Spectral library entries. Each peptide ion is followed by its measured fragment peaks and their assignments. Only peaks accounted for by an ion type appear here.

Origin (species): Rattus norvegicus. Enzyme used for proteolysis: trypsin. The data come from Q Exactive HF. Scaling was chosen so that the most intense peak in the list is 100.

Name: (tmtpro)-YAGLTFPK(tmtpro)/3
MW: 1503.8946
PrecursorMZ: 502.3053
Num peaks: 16
120.0806 74 imm. F
305.2141 7 intact tag
440.2825 4 a_1
451.3194 31 y_1
468.2772 13 b_1
511.3192 1 a_2
539.3145 13 b_2
548.3723 100 y_2
596.3356 46 b_3
681.4247 10 a_4
695.4406 3 y_3
709.4199 27 b_4
782.4738 4 a_5
792.4567 32 b_5-H2O
810.4672 21 b_5
939.5241 1 b_6-H2O
Confidence: secure

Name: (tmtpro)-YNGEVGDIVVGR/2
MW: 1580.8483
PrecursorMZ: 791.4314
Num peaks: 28
112.0869 1 imm. R-NH3
136.0756 2 imm. Y
158.0923 2 y_1-NH3
175.1188 8 y_1
215.1137 2 y_2-NH3
232.1403 2 y_2
305.2143 8 intact tag
314.1822 2 y_3-NH3
331.2088 2 y_3
430.2772 2 y_4
440.2826 4 a_1
468.2775 6 b_1
543.3613 29 y_5
582.3210 3 b_2
641.3611 1 y_6-NH3
715.4094 3 y_7
768.3844 10 b_4
782.4239 2 precursor-H2O 2+
814.4779 8 y_8
867.4531 3 b_5
943.5206 1 y_9
1000.5412 5 y_10
1039.5013 20 b_7
1097.5596 3 y_11-NH3
1114.5857 10 y_11
1152.5861 5 b_8
1251.6534 4 b_9
1581.8546 100 precursor
Confidence: secure

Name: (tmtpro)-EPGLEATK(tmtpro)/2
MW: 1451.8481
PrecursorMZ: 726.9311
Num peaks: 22
268.1655 2 internal PGL
305.2143 13 intact tag
397.2080 3 internal PGLE
406.2620 14 a_1
434.2568 64 b_1
451.3197 17 y_1
468.2452 2 internal PGLEA
552.3676 14 y_2
588.3317 4 b_3
623.4046 17 y_3
673.4197 4 a_4
701.4158 8 b_4
734.4386 2 y_4-H2O
752.4470 13 y_4
830.4581 12 b_5
865.5312 3 y_5
901.4949 7 b_6
922.5527 5 y_6
1001.5948 5 y_7-H2O
1002.5427 5 b_7
1019.6059 81 y_7
1452.8564 100 precursor
Confidence: secure

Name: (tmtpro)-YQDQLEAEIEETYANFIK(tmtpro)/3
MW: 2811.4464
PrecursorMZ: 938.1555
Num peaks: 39
120.0807 7 imm. F
136.0757 15 imm. Y
201.0869 12 internal EA
215.1389 5 internal LE-CO
241.0819 4 internal EE-H2O
243.1339 16 internal LE
244.0927 4 internal QD
259.0924 6 internal EE
305.2144 7 intact tag
312.1183 4 internal EAE-H2O
314.1710 5 internal LEA
330.1291 6 internal EAE
372.1766 5 internal EIE
443.2119 4 internal LEAE
451.3198 68 y_1
468.2775 9 b_1
564.4039 51 y_2
596.3362 16 b_2
711.3635 26 b_3
711.4725 25 y_3
808.4890 5 y_4-NH3
825.5173 32 y_4
839.4214 77 b_4
879.5272 7 y_5-NH3
896.5522 31 y_5
924.5142 4 a_5
952.5057 73 b_5
1059.6160 14 y_6
1064.5234 6 b_6-NH3
1081.5486 100 b_6
1152.5854 63 b_7
1160.6663 5 y_7
1253.6362 4 a_8
1281.6287 92 b_8
1394.7126 27 b_9
1418.7512 4 y_9
1523.7556 10 b_10
1652.7948 4 b_11
1735.8351 4 b_12-H2O
Confidence: secure

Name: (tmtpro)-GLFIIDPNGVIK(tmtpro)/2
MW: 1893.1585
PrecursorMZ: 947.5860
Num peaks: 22
120.0807 22 imm. F
305.2143 20 intact tag
362.2357 14 b_1
447.3249 7 a_2
451.3196 57 y_1
475.3196 27 b_2
564.4034 28 y_2
594.3929 8 a_3
622.3885 48 b_3
707.4774 10 a_4
720.4933 16 y_4
735.4728 44 b_4
848.5570 24 b_5
914.5653 7 y_6-NH3
931.5889 100 y_6
963.5831 87 b_6
1046.6156 18 y_7
1159.6979 10 y_8
1272.7823 6 y_9
1330.7638 8 b_10
1443.8518 6 b_11
1894.1639 54 precursor
Confidence: secure

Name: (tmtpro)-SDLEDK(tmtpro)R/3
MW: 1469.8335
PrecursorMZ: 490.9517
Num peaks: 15
112.0868 3 imm. R-NH3
158.0923 4 y_1-NH3
175.1188 20 y_1
392.2467 4 b_1
507.2729 38 b_2
590.3936 3 y_2-NH3
592.3625 3 a_3
607.4200 100 y_2
620.3588 9 b_3
705.4218 5 y_3-NH3
722.4473 8 y_3
749.4000 9 b_4
864.4258 47 b_5
964.5739 32 y_5
1470.8397 72 precursor
Confidence: secure